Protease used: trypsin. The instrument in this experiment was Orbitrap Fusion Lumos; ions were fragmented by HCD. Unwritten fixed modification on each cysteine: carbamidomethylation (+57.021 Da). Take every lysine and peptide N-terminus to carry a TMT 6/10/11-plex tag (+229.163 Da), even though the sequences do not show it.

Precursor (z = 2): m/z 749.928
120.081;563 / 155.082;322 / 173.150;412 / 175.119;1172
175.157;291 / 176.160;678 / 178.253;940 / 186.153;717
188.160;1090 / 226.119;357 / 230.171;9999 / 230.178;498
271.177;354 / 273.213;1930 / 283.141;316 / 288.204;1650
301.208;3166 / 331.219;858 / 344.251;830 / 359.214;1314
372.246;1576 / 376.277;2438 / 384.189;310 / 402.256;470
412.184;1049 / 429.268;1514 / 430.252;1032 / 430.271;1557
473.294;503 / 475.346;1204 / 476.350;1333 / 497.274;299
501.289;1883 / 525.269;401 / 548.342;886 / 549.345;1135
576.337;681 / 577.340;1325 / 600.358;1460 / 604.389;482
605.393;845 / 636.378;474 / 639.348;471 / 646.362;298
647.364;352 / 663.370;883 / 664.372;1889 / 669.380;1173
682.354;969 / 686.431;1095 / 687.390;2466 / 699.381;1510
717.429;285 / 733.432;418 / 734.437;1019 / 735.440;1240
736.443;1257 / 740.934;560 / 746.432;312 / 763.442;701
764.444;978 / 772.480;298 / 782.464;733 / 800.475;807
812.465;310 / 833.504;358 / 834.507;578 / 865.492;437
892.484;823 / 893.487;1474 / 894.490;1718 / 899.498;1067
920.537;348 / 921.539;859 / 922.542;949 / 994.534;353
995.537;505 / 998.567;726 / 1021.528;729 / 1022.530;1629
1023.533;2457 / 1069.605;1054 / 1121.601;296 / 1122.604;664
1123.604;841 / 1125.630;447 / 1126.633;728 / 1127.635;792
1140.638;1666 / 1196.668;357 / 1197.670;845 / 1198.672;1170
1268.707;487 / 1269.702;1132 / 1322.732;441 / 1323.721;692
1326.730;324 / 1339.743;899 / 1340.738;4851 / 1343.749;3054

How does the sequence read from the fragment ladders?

The precursor m/z of 749.928 at charge 2+ translates to a neutral mass of 1497.841 Da.

We read the y series from the C-terminus, starting from water plus a proton (19.018):
y1 175.119: +156.101 = R
y2 288.204: +113.085 = L/I
y? 699.381: +411.177 = a gap of unknown composition
y? 812.465: +113.084 = L/I
y? 899.498: +87.033 = S
y? 998.567: +99.069 = V
y? 1069.605: +71.038 = A
y? 1140.638: +71.033 = A
MH+ minus the last y ion: 358.21 = E with the terminal +229.16

b ladder, starting at 1.007 for a proton, read from the N-terminus:
b1 359.214: +358.207 = E with the terminal +229.16
b2 430.252: +71.038 = A
b3 501.289: +71.037 = A
b4 600.358: +99.069 = V
b5 687.390: +87.032 = S
b6 800.475: +113.085 = L/I

These singly charged ions give only part of the sequence: EAAVSL[411.177 Da]LR. I and L are not distinguished.

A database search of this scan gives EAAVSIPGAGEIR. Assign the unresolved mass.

411.177: PGAGE, 411.175 by calculation
Its calculated mass is 1497.835 Da, and the precursor gives 1497.841.

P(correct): 0.99
Fragment assignments:
175.119  y_1+
226.119  int. PGA
230.171  tag ion
271.177  y_2-NH3+
283.141  int. PGAG
288.204  y_2+
331.219  a_1+
359.214  b_1+
402.256  a_2+
412.184  int. PGAGE
430.252  b_2+
473.294  a_3+
501.289  b_3+
525.269  int. PGAGEI
600.358  b_4+
669.380  b_5-H2O+
682.354  y_7-NH3+
687.390  b_5+
699.381  y_7+
772.480  a_6+
782.464  b_6-H2O+
800.475  b_6+
812.465  y_8+
899.498  y_9+
998.567  y_10+
1069.605  y_11+
1123.604  y_12-NH3+
1140.638  y_12+